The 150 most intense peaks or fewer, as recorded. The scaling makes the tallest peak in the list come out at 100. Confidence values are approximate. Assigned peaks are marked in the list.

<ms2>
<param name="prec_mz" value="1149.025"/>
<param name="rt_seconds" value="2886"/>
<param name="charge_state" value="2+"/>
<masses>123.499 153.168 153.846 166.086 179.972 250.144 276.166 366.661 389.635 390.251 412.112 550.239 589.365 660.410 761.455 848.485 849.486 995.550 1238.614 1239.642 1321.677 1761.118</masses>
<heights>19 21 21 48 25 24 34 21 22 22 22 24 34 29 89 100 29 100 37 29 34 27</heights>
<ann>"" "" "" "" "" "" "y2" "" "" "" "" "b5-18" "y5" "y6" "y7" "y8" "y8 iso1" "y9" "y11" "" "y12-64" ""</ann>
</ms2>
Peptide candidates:
  VM[Oxidation]SFSNTEM[Oxidation]NEFSTASLITR (90%)
PTMs: oxidation on M2 and oxidation on M9; Calculated mass: 2296.0351 Da; Intensity explained: 63%; Backbone bonds with an ion: 7 of 19; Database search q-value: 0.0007; From protein: ABC-type transport system, multidrug-family ATP-binding/permease (CD630_22110, Q186A1); Residues: 264-283; Observed mass: 2296.035 Da; Order not fixed by the main ion series: V1-M9, N10-E11, S16-I18, T19-R20

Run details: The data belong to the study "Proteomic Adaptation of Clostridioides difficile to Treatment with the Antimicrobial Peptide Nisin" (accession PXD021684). The sample derives from Clostridioides difficile 630. The protein sample was treated with trypsin for digestion. Frag. method: HCD.